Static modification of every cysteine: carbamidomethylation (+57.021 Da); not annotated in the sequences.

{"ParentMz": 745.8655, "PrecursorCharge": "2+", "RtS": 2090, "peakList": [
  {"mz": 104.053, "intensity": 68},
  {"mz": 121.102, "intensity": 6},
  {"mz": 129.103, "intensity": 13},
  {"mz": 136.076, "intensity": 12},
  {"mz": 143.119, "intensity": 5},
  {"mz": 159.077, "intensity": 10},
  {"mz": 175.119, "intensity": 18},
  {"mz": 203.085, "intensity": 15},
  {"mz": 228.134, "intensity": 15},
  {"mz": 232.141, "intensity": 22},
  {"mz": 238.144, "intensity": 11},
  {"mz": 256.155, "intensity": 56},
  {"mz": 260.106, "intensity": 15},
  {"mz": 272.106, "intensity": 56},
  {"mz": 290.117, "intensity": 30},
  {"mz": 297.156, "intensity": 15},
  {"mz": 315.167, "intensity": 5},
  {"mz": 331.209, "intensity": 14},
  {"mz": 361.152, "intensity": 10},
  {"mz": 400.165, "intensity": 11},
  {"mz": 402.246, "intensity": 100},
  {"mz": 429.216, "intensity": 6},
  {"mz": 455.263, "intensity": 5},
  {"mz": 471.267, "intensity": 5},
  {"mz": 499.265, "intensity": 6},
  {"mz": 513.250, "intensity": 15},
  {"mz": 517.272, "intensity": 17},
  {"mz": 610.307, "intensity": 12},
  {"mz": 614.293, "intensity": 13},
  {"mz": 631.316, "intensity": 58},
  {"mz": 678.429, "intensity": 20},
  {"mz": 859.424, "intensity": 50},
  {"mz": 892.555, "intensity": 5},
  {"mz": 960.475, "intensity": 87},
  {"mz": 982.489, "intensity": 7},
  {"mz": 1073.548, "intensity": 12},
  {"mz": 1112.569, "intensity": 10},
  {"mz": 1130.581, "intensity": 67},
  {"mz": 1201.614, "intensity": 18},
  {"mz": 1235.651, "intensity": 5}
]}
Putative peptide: GTMAGLTLDNDAVGR
P(correct): 0.99
Could also be: none found
PTMs: none
Elemental formula: C60H103N19O23S
Monoisotopic mass: 1489.7195 Da
Intensity explained: 80%
Cleavages seen: 12 of 14
From protein: Lipoprotein (MXAN_7039, Q1CWS1)
Protein's organism: Myxococcus xanthus
Observed mass: 1489.716 Da
Assigned peaks: Imm-M (104.053), b(2) (159.077), y(1) (175.119), int. MA (203.085), int. AVG (228.134), y(2) (232.141), int. MAG (260.106), b(3)-H2O (272.106), b(3) (290.117), y(3) (331.209), b(4) (361.152), b(5)-H2O (400.165), y(4) (402.246), y(5)-H2O (499.265), b(6)-H2O (513.250), y(5) (517.272), b(7)-H2O (614.293), y(6) (631.316), y(8) (859.424), y(9) (960.475), y(10) (1073.548), y(11)-H2O (1112.569), y(11) (1130.581), y(12) (1201.614)

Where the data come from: Species of origin: Myxococcus xanthus DK 1622. The sample: strain: DK1622 derivative. Digestion was done with trypsin. Spectra from Q Exactive.